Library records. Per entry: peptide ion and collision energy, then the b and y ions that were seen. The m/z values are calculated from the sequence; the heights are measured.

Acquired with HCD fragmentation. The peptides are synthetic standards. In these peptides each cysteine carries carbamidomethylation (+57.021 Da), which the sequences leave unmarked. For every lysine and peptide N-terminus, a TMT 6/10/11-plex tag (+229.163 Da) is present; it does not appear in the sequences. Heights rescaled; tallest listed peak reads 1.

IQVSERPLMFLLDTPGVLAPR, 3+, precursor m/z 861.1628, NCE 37
175.119(0.18) "y1"
272.172(0.12) "y2"
343.254(0.18) "b1"
471.313(0.12) "b2"
471.782(0.24) "b6^2+"
570.381(0.12) "b3"
642.371(0.06) "b9^2+"
657.413(0.06) "b4"
709.436(0.29) "y7"
715.905(0.18) "b10^2+"
772.447(0.18) "b11^2+"
786.456(0.12) "b5"
810.483(0.76) "y8"
828.989(0.12) "b12^2+"
886.503(1.00) "b13^2+"
898.516(0.12) "y16^2+"
925.510(0.35) "y9"
937.026(0.24) "b14^2+"
1006.554(0.06) "y18^2+"
1014.063(0.29) "b16^2+"
1038.594(0.18) "y10"
1039.610(0.06) "b7"
1056.088(0.06) "y19^2+"
1063.598(0.12) "b17^2+"
1120.117(0.29) "y20^2+"
1151.678(0.06) "y11"
1155.658(0.06) "b19^2+"
1204.185(0.12) "b20^2+"
1298.747(0.12) "y12"
1429.787(0.06) "y13"
1639.924(0.12) "y15"

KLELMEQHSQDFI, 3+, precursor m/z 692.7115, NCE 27
132.102(0.15) "y1"
279.170(0.38) "y2"
350.760(0.08) "b2^2+"
415.281(0.15) "b3^2+"
471.823(0.15) "b4^2+"
522.256(0.15) "y4"
537.343(0.15) "b5^2+"
601.865(0.69) "b6^2+"
609.288(0.15) "y5"
665.894(0.92) "b7^2+"
734.423(1.00) "b8^2+"
746.347(0.15) "y6"
777.939(0.54) "b9^2+"
841.969(0.08) "b10^2+"
899.482(0.23) "b11^2+"

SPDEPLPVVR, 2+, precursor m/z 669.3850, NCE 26
175.119(0.33) "y1"
274.187(0.02) "y2"
317.202(0.62) "b1"
470.309(0.05) "y4"
511.287(0.05) "y9^2+"
529.282(1.00) "b3"
658.325(0.47) "b4"
680.445(0.53) "y6"
809.488(0.89) "y7"
868.461(0.32) "b6"
924.515(0.03) "y8"
1021.568(0.59) "y9"
1064.583(0.09) "b8"
1163.651(0.19) "b9"

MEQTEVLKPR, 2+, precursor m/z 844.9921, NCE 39
175.119(0.28) "y1"
272.172(0.63) "y2"
361.211(0.88) "b1"
490.253(1.00) "b2"
600.369(0.13) "y8^2+"
618.312(0.54) "b3"
629.430(0.22) "y3"
709.410(0.75) "b8^2+"
719.360(0.30) "b4"
742.514(0.32) "y4"
757.936(0.19) "b9^2+"
841.582(0.44) "y5"
848.402(0.87) "b5"
947.471(0.46) "b6"
970.625(0.36) "y6"
1060.555(0.36) "b7"
1071.672(0.58) "y7"
1199.731(0.65) "y8"
1328.774(0.66) "y9"
1417.812(0.11) "b8"

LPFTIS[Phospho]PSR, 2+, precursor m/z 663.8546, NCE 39
175.119(0.24) "y1"
262.151(0.02) "y2"
343.254(1.00) "b1"
359.204(0.44) "y3"
440.307(0.03) "b2"
587.375(0.11) "b3"
688.423(0.16) "b4"
801.507(0.03) "b5"

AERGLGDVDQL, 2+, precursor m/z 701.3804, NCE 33
260.160(0.02) "y2"
301.207(0.01) "b1"
375.187(0.02) "y3"
430.250(0.03) "b2"
464.756(0.51) "b7^2+"
514.290(0.04) "b8^2+"
571.804(1.00) "b9^2+"
586.351(0.02) "b3"
635.833(0.24) "b10^2+"
928.505(0.04) "b7"
1027.573(0.01) "b8"
1142.600(0.04) "b9"

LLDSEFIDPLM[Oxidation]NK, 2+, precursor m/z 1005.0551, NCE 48
343.254(1.00) "b1"
376.276(0.33) "y1"
456.338(0.29) "b2"
490.319(0.21) "y2"
571.365(0.84) "b3"
658.397(0.21) "b4"
787.440(0.40) "b5"
934.508(0.14) "b6"
1047.592(0.02) "b7"
1162.619(0.07) "b8"

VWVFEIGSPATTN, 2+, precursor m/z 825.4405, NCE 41
133.061(0.25) "y1"
234.108(0.21) "y2"
329.239(0.66) "b1"
335.156(0.06) "y3"
503.246(0.14) "y5"
515.318(0.71) "b2"
614.386(0.83) "b3"
761.455(0.51) "b4"
890.497(1.00) "b5"
1003.581(0.16) "b6"
1060.603(0.17) "b7"
1147.635(0.09) "b8"

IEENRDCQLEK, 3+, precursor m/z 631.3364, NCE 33
343.254(0.18) "b1"
376.276(0.41) "y1"
436.245(0.15) "b5^2+"
472.297(0.23) "b2"
493.759(0.48) "b6^2+"
505.318(0.47) "y2"
573.774(0.11) "b7^2+"
601.339(0.48) "b3"
618.402(0.32) "y3"
637.803(0.22) "b8^2+"
646.335(1.00) "y8^2+"
694.346(0.10) "b9^2+"
710.856(0.26) "y9^2+"
715.382(0.12) "b4"
746.461(0.12) "y4"
758.867(0.22) "b10^2+"
775.378(0.48) "y10^2+"
906.492(0.20) "y5"
986.510(0.06) "b6"
1021.519(0.05) "y6"